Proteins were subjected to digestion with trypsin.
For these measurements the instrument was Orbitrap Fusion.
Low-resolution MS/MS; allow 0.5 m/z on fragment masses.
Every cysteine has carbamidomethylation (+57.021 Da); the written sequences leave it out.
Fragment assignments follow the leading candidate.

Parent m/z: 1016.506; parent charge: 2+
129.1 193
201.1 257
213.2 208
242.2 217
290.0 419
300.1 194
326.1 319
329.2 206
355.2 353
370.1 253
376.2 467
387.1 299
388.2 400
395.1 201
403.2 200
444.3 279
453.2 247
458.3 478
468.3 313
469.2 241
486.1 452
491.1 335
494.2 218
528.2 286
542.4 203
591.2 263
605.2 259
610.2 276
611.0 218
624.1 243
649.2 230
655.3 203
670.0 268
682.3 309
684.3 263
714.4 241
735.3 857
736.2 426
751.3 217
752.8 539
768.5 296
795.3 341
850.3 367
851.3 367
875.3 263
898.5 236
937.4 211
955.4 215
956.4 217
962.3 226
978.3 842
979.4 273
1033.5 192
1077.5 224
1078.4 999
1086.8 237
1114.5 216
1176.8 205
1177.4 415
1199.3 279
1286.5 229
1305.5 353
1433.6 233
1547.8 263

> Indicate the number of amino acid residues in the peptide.
Residues: 18.

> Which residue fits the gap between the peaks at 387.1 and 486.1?
For a gap of 99.0, the match is valine (V), with residue mass 99.1.

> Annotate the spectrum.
{"290.0": "y2 +DR", "491.1": "y4 +NS", "735.3": "y6 +ML", "850.3": "y7 +D", "978.3": "y8 +Q", "1077.5": "y9 +V", "1305.5": "y11 +EV", "1433.6": "y12 +Q", "387.1": "b4", "486.1": "b5 +V", "955.4": "b9", "937.4": "b9-H2O or y16++", "736.2": "y6 iso1", "979.4": "y8 iso1"}

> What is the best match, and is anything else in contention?
SAIDVLQEVVQDMLNSDR
P(correct): 99%

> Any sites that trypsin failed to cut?
The peptide contains none.

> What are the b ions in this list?
b4, b5 and b9.

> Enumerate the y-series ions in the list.
y2, y4, y6, y7, y8, y9, y11 and y12.